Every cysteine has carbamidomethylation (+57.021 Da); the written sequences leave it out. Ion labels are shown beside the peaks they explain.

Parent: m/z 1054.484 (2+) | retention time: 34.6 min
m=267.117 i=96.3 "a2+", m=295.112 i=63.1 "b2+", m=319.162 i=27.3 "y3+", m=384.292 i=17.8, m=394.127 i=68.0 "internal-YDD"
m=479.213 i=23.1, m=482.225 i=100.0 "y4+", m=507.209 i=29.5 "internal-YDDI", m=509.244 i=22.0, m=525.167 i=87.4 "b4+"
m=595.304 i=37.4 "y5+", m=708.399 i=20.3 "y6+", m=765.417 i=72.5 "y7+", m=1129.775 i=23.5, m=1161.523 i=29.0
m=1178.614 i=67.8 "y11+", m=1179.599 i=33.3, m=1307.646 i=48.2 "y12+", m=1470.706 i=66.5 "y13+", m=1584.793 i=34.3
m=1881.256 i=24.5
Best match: MYDDIYEGENIGLIYGDK
How sure: firm, 99%
Alternatives: n/a
Mods: none; Formula: C94H138N20O33S; Share of listed intensity explained: 79%; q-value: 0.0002; Observed mass: 2106.953 Da; Peptide ends: one end was not made by the enzyme

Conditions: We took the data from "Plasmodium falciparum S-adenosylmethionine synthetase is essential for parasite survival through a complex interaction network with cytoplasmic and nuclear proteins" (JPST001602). The sample: organism: Plasmodium falciparum; strain: NF54; extract: streptavidin pull-down of biotinylated proteins; method: nanoLC-MS/MS Orbitrap Exploris 480 DDA positive mode. The proteins underwent trypsin digestion. Fragmented using HCD.